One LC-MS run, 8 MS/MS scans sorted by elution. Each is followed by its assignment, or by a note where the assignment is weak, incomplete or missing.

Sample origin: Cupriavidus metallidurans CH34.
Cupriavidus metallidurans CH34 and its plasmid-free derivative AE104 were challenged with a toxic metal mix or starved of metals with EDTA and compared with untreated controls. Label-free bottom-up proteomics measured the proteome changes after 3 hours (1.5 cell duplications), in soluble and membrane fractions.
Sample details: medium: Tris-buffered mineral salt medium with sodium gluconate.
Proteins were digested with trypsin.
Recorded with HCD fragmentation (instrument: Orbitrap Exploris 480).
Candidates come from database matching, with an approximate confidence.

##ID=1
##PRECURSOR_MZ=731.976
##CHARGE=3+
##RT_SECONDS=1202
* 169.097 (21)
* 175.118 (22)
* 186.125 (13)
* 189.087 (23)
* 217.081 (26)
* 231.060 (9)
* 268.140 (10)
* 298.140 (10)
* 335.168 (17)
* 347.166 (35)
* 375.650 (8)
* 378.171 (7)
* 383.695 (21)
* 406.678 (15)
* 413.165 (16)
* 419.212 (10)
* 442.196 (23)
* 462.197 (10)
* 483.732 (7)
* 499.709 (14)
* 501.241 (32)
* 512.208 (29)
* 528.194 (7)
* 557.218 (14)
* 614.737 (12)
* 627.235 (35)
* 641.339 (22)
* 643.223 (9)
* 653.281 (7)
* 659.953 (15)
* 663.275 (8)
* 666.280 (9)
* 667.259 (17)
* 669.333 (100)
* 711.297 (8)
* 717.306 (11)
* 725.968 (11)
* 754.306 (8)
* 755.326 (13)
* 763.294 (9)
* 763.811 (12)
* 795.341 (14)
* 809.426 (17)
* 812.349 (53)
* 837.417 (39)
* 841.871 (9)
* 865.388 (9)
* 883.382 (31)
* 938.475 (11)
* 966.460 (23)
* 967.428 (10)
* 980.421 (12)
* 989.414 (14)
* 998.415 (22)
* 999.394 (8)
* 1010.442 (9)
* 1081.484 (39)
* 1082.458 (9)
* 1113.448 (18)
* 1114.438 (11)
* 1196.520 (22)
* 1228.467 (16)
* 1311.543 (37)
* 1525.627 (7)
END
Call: unidentified

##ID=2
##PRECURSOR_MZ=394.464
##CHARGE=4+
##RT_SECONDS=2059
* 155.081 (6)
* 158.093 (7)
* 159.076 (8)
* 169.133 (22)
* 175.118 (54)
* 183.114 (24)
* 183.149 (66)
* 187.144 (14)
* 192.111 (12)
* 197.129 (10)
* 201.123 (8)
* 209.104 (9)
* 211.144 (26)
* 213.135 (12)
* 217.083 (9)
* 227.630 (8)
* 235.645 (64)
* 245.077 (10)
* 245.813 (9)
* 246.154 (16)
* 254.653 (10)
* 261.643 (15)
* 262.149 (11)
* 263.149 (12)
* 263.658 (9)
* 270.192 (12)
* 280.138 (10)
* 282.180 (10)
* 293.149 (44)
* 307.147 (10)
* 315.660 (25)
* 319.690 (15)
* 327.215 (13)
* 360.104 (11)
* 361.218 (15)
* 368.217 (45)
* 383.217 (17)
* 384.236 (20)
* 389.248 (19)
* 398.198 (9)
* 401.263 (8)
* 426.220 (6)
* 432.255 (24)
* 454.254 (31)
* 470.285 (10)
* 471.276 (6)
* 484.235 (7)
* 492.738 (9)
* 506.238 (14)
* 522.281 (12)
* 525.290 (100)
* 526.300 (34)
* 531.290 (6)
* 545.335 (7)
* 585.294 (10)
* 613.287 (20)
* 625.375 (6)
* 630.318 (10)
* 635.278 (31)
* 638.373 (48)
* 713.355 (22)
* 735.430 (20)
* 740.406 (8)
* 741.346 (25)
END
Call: RLGGS(-h2o)C(cam)QVPLAAHAR [probable]
Fragment matches: [(158.093, "y1-NH3"), (169.133, "int. VP-CO"), (175.118, "y1"), (183.149, "int. PL-CO"), (192.111, "y3++"), (197.129, "int. VP"), (209.104, "int. AH"), (211.144, "int. PL"), (227.630, "y4++"), (245.813, "y7+++"), (246.154, "y2"), (263.149, "y5++"), (270.192, "b2"), (280.138, "int. AAH"), (282.180, "int. PLA"), (307.147, "b6++"), (319.690, "y6++"), (327.215, "b3"), (368.217, "y7++"), (383.217, "y3"), (384.236, "b4"), (454.254, "y4"), (525.290, "y5"), (585.294, "a6"), (613.287, "b6"), (638.373, "y6"), (713.355, "a7"), (735.430, "y7"), (741.346, "b7")]

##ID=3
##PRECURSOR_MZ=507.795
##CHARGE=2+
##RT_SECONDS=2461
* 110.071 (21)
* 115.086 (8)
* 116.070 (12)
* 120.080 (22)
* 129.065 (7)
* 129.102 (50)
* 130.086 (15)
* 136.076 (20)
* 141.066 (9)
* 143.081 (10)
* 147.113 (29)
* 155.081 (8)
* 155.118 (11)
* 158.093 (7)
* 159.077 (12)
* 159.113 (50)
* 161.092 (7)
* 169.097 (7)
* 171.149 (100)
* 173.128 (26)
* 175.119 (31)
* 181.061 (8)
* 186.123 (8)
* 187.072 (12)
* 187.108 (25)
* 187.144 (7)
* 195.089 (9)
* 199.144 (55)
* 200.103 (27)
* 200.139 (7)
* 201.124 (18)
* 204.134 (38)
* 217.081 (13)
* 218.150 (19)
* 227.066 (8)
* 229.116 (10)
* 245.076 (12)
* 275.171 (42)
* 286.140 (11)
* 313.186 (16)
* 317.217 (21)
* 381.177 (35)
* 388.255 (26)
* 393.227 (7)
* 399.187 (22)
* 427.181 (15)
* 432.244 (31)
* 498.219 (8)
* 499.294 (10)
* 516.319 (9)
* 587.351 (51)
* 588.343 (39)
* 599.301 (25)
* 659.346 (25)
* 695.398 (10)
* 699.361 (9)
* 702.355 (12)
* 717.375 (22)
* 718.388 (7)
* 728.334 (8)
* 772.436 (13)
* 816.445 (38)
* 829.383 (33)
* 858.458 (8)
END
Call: VVVEGVN(deam)VAK [secure]
Fragment matches: [(129.102, "y1-H2O"), (130.086, "y1-NH3"), (147.113, "y1"), (171.149, "a2"), (199.144, "b2"), (200.139, "y2-H2O"), (201.124, "y2-NH3"), (218.150, "y2"), (286.140, "int. VEG"), (317.217, "y3"), (432.244, "y4"), (699.361, "y7-H2O"), (717.375, "y7"), (816.445, "y8")]

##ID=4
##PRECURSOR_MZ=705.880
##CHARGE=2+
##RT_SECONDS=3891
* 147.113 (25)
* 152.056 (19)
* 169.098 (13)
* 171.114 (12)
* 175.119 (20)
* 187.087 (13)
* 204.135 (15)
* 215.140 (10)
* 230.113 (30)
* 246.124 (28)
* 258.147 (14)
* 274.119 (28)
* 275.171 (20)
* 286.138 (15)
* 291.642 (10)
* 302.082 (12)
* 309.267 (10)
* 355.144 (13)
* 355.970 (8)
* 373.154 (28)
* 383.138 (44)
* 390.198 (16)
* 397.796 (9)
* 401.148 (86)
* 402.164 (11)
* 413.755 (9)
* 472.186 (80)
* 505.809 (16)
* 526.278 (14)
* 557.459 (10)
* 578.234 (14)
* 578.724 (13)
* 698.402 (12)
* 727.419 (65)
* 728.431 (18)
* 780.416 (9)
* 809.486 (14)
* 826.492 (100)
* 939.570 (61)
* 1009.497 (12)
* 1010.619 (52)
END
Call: C(pyrocam)GTVAIVGRPNVGK [favoured]
Fragment matches: [(147.113, "y1"), (171.114, "int. VA"), (204.135, "y2"), (258.147, "int. GTV"), (302.082, "b3"), (373.154, "a4"), (383.138, "b4-H2O"), (401.148, "b4"), (413.755, "y8++"), (472.186, "b5"), (505.809, "y10++"), (727.419, "y7"), (826.492, "y8"), (939.570, "y9"), (1010.619, "y10")]

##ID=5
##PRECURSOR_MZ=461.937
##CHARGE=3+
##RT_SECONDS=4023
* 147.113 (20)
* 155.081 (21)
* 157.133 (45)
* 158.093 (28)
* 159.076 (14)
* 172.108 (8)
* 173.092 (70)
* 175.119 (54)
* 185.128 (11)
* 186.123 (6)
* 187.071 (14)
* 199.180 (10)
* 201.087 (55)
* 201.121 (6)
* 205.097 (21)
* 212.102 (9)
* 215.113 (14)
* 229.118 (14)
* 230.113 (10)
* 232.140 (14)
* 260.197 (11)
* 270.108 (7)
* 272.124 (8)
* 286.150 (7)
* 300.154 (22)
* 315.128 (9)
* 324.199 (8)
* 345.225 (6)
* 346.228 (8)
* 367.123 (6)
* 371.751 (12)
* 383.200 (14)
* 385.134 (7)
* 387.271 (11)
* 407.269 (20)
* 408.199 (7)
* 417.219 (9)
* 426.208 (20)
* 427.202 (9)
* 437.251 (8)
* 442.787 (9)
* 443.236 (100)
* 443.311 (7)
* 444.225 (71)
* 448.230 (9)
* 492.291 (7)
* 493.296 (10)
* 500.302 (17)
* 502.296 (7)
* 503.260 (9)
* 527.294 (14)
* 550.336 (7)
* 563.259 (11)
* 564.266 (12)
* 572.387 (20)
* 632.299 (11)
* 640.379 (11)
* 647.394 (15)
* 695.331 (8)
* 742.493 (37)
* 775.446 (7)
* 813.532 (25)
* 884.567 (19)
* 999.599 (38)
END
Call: AEAIDAAGIK(cam)LVR [favoured]
Fragment matches: [(158.093, "y1-NH3"), (173.092, "a2"), (175.119, "y1"), (201.087, "b2"), (272.124, "b3"), (300.154, "int. AID"), (315.128, "int. DAAG"), (371.751, "y6++"), (387.271, "y3"), (407.269, "y7++"), (442.787, "y8++"), (500.302, "y9++"), (572.387, "y4"), (742.493, "y6"), (813.532, "y7"), (884.567, "y8"), (999.599, "y9")]

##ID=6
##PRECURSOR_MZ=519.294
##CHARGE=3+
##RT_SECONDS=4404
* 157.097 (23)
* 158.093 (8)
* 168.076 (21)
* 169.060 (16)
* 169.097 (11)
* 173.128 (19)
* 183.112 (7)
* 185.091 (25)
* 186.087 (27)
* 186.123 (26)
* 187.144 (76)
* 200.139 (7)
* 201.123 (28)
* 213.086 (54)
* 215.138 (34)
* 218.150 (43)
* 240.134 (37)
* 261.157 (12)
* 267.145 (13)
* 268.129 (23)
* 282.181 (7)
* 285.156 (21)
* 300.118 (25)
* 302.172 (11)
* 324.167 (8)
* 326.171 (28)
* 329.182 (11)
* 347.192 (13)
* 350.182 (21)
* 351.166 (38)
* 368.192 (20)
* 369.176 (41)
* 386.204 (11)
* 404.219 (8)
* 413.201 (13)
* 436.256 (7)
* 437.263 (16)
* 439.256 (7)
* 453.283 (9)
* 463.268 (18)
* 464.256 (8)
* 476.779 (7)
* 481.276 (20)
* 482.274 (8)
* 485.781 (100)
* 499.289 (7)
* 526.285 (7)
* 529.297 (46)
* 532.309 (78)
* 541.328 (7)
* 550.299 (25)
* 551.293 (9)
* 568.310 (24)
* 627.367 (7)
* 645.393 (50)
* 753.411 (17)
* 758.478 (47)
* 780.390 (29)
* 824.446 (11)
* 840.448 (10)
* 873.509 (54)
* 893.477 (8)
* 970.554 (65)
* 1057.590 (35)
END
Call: QGVTLSPDLIK(cam)EAK [favoured]
Fragment matches: [(157.097, "int. GV"), (158.093, "a2"), (168.076, "b2-H2O"), (169.060, "b2-NH3"), (185.091, "int. SP"), (186.087, "b2"), (187.144, "int. TL-CO"), (200.139, "y2-H2O"), (201.123, "y2-NH3"), (213.086, "int. PD"), (215.138, "int. TL"), (218.150, "y2"), (267.145, "b3-H2O"), (268.129, "b3-NH3"), (285.156, "b3"), (300.118, "int. SPD"), (302.172, "int. TLS"), (326.171, "int. PDL"), (329.182, "y3-H2O"), (347.192, "y3"), (368.192, "b4-H2O"), (369.176, "b4-NH3"), (386.204, "b4"), (413.201, "int. LSPD"), (439.256, "int. PDLI"), (476.779, "y8-H2O++"), (481.276, "b5-H2O"), (485.781, "y8++"), (499.289, "b5"), (529.297, "y9++"), (532.309, "y4"), (568.310, "b6-H2O"), (645.393, "y5"), (753.411, "int. PDLIK(cam)E"), (758.478, "y6"), (780.390, "b8-H2O"), (873.509, "y7"), (893.477, "b9-H2O"), (970.554, "y8"), (1057.590, "y9")]

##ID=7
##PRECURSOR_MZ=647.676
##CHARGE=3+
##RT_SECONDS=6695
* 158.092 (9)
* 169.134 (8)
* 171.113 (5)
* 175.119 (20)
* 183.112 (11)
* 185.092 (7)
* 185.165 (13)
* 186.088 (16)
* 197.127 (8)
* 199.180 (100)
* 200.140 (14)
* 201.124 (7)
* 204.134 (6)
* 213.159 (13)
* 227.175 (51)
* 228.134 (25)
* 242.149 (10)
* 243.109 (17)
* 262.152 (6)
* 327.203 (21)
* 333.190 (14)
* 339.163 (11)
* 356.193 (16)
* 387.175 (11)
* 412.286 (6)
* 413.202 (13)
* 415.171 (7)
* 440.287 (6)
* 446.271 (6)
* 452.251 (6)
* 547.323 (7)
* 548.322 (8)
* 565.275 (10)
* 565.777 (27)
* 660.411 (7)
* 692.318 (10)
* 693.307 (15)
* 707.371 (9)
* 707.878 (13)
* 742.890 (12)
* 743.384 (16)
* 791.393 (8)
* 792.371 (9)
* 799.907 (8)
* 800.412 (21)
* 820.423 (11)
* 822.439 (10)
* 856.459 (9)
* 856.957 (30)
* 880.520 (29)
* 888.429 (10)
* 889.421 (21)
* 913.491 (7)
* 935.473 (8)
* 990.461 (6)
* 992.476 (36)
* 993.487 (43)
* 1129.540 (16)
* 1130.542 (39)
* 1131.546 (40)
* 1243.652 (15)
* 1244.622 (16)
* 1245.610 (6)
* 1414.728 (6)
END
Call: VLNIVPSLDTPVC(cam)Q(deam)ASAR [probable]
Fragment matches: [(158.092, "y1-NH3"), (175.119, "y1"), (185.165, "a2"), (213.159, "b2"), (327.203, "b3"), (333.190, "y3"), (440.287, "b4"), (693.307, "y6"), (792.371, "y7"), (889.421, "y8"), (990.461, "y9")]

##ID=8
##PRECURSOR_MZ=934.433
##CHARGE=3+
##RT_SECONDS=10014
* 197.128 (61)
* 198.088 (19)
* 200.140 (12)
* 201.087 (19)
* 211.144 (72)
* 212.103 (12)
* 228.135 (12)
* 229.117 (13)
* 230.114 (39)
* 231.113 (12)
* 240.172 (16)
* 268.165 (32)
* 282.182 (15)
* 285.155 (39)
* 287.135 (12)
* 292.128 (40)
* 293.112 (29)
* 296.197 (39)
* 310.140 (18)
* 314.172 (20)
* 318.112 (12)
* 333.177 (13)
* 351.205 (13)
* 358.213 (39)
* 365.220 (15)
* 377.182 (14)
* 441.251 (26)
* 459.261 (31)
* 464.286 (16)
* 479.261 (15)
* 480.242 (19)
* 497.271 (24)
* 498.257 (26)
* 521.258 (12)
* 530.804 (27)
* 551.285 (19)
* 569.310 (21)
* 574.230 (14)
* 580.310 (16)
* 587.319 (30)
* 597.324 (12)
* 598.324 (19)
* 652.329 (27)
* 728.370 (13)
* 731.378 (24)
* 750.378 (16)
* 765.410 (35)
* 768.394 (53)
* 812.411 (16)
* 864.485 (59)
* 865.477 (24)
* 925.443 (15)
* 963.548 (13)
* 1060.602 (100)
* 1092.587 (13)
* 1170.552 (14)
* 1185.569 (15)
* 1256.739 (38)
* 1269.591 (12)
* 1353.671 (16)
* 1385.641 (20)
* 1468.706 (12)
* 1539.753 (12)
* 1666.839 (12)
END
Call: GSAPALTDVMGGQAEMMADSIPLFTQY [probable]
Fragment matches: [(198.088, "b3-H2O"), (292.128, "y2-H2O"), (293.112, "y2-NH3"), (310.140, "y2"), (479.261, "b6-H2O"), (497.271, "b6"), (580.310, "b7-H2O"), (598.324, "b7"), (750.378, "y6-H2O"), (768.394, "y6"), (812.411, "b9"), (925.443, "b10-H2O"), (1185.569, "b13"), (1385.641, "b15")]